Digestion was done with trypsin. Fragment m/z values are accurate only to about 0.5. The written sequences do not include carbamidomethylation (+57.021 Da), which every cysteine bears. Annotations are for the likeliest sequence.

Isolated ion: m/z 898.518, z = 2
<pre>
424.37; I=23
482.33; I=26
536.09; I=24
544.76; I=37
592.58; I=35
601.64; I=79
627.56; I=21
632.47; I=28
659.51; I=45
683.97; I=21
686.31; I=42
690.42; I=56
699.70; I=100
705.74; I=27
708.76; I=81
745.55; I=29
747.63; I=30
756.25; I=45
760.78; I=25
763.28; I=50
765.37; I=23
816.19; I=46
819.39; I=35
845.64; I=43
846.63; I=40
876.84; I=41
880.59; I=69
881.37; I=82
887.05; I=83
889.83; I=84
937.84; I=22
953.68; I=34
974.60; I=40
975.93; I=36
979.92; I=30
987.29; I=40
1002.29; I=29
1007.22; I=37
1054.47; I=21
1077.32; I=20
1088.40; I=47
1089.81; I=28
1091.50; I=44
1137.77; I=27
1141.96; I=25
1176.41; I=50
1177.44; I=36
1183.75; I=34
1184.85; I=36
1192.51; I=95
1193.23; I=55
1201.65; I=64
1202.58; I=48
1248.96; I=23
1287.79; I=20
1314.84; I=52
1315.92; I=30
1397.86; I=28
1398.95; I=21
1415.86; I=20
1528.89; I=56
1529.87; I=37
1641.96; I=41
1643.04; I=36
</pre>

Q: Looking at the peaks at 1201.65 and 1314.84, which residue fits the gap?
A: A gap of 113.19 fits leucine or isoleucine (L/I), residue mass 113.08.

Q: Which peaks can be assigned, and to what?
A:
482.33,y4
1137.77,y10
659.51,b5
845.64,b7
974.60,b8
1201.65,b10
601.64,b10^2
1314.84,b11
1415.86,b12
1528.89,b13
1641.96,b14
1248.96,y11-H2O
1397.86,b12-H2O
708.76,y6 or b12^2
889.83,prec-H2O^2
1202.58,b10 iso1
1315.92,b11 iso1
1398.95,b12-H2O iso1
1529.87,b13 iso1
1643.04,b14 iso1

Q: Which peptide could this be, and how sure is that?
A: SIR[+10.0083]YESVENLLTLIK[+8.0142]
Assignment confidence: 99%
Other contenders: none found

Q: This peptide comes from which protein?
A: Glutamyl-tRNA(Gln) amidotransferase subunit A (gatA, A6QIC8), residues 2 to 16.

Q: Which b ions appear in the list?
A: b5, b7, b8, b10, b11, b12, b13 and b14.

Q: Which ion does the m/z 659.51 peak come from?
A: The peak at m/z 659.51 is assigned to b5, which represents the first 5 residues (SIRYE), charge 1+.

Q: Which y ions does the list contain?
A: y4 and y10.